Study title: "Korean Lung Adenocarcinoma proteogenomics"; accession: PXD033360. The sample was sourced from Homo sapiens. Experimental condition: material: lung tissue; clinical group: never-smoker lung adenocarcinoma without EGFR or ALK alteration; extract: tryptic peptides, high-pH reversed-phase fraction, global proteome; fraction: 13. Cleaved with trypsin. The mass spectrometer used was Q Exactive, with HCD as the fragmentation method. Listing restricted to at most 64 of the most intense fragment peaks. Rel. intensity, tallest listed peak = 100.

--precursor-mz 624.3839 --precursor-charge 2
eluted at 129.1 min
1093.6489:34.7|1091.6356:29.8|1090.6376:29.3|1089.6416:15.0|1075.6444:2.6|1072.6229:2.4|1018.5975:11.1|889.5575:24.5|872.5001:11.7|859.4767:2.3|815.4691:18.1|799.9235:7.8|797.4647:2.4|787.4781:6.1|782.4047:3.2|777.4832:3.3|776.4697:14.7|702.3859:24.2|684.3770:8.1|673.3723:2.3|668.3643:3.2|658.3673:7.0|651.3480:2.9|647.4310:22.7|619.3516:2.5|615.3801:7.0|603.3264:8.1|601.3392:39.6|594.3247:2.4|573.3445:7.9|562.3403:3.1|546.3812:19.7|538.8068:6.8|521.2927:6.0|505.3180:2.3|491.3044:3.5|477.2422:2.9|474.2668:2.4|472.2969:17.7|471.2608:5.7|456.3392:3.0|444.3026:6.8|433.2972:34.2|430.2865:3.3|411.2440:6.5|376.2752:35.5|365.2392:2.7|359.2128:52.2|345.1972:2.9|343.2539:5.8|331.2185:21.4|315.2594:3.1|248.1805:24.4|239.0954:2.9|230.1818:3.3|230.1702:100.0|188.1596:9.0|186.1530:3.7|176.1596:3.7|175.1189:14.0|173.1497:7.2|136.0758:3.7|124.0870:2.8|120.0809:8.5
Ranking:
1. [TMT6plex]-ELETLGK[TMT6plex] (confidence 0.99)
PTMs: a TMT 6/10/11-plex tag on the N-terminus and a TMT 6/10/11-plex tag on K7; Monoisotopic mass: 1246.7538 Da; Mass error: -0.5 ppm; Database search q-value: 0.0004; From protein: rRNA-processing protein UTP23 homolog (UTP23, Q9BRU9); Organism: Homo sapiens; Observed mass: 1246.753 Da; Stretches of unproven order: none
Annotated peaks:
| m/z | ion |
|---|---|
| 230.1702 | whole tag |
| 359.2128 | b1 |
| 601.3392 | b3 |
| 376.2752 | y1 |
| 433.2972 | y2 |
| 889.5575 | y6 |
| 702.3859 | b4 |
| 647.4310 | y4 |
| 331.2185 | a1 |
| 546.3812 | y3 |
| 815.4691 | b5 |
| 472.2969 | b2 |
| 776.4697 | y5 |
| 872.5001 | b6 |
| 684.3770 | b4-18 |
| 573.3445 | a3 |
| 615.3801 | p-18^2 |
| 444.3026 | a2 |
| 787.4781 | a5 |
| 797.4647 | b5-18 |